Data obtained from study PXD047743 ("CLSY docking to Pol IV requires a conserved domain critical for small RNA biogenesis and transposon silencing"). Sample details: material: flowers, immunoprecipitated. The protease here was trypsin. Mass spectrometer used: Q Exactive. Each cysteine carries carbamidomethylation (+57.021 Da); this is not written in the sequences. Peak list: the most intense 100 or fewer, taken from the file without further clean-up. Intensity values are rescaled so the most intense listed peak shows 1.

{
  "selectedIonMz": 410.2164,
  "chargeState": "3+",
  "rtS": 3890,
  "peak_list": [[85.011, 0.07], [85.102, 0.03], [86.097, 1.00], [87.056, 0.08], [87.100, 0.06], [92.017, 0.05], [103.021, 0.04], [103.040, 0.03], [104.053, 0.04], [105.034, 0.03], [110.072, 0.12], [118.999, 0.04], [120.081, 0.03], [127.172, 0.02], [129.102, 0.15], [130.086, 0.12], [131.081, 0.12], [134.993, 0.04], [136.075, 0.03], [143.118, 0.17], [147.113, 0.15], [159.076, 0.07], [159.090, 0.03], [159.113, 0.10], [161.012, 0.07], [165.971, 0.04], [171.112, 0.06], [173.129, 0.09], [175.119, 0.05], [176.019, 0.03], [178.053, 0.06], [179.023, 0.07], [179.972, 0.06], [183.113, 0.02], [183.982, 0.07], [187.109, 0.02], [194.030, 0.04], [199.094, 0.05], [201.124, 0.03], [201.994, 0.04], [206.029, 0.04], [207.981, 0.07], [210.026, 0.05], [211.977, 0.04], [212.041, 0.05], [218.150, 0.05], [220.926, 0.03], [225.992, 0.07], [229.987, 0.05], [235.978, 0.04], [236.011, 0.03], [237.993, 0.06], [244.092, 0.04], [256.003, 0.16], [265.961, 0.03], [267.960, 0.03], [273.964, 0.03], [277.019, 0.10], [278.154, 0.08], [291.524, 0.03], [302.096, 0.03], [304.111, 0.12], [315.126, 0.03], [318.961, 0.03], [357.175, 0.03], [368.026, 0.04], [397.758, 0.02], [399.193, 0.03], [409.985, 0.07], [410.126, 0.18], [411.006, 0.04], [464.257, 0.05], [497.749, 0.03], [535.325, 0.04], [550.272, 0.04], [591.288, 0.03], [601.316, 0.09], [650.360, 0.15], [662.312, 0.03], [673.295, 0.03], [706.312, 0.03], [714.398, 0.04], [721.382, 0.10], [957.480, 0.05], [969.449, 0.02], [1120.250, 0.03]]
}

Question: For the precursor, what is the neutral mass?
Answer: The value is 1227.627 Da, the product of (m/z − 1.00728) and 3.

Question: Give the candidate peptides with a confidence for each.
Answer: ISANELHSVMK
Reliability: 99%
Competing matches: none close

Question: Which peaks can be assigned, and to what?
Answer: 86.097 [L/I immonium], 87.056 [N immonium], 87.100 [L/I immonium isotope], 104.053 [M immonium], 110.072 [H immonium], 129.102 [y_1-H2O], 130.086 [y_1-NH3], 147.113 [y_1], 173.129 [a_2], 183.113 [b_2-H2O], 201.124 [b_2], 278.154 [y_2], 357.175 [int NEL], 464.257 [y_4], 601.316 [y_5], 714.398 [y_6], 957.480 [y_8]

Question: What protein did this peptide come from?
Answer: Probable calcium-binding protein CML23 (CML23, Q9C8Y1), residues 106 to 116 (other genes whose proteins hold it: 4).

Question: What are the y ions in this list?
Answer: y1, y2, y4, y5, y6 and y8.